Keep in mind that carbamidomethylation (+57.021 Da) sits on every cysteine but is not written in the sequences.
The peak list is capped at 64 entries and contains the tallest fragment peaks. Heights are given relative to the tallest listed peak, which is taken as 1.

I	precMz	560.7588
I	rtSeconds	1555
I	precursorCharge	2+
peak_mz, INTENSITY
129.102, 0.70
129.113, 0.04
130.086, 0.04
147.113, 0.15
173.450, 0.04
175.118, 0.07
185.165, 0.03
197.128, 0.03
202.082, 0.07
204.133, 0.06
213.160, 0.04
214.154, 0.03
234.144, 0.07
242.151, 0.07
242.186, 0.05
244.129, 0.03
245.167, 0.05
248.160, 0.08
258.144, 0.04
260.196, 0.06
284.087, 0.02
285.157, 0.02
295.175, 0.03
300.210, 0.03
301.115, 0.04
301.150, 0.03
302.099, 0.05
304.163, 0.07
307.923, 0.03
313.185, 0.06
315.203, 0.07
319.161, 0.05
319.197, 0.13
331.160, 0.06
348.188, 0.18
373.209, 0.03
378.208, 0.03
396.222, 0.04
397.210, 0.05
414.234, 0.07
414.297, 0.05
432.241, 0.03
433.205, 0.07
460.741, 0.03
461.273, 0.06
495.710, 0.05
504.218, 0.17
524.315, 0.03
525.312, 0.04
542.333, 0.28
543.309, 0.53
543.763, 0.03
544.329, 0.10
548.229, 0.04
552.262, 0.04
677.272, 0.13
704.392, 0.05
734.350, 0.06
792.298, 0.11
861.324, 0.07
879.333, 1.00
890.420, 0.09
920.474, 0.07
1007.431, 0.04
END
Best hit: LKSDEDEER
Confidence: very high, 99%
Could also be: none in contention
Modified residues: none
Formula: C44H73N13O21
Theoretical neutral mass: 1119.5044 Da
Share of listed intensity explained: 33%
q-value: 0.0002
Organism: Homo sapiens
Ion assignments: 129.113 imm R, 175.118 y1, 242.186 b2, 304.163 y2, 331.160 int. KSD, 433.205 y3, 495.710 y8-NH3(2+), 504.218 y8(2+), 548.229 y4, 677.272 y5, 792.298 y6, 861.324 y7-H2O, 879.333 y7, 1007.431 y8

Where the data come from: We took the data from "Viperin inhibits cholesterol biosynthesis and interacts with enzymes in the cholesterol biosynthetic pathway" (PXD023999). The sample under study is from Homo sapiens. The sample: strain: HEK293T; material: cells; genotype: 3x-FLAG-viperin overexpression; treatment: anti-FLAG pull-down; extract: anti-FLAG immunoprecipitation. Cleaved with trypsin. Acquisition: HCD on Orbitrap Fusion.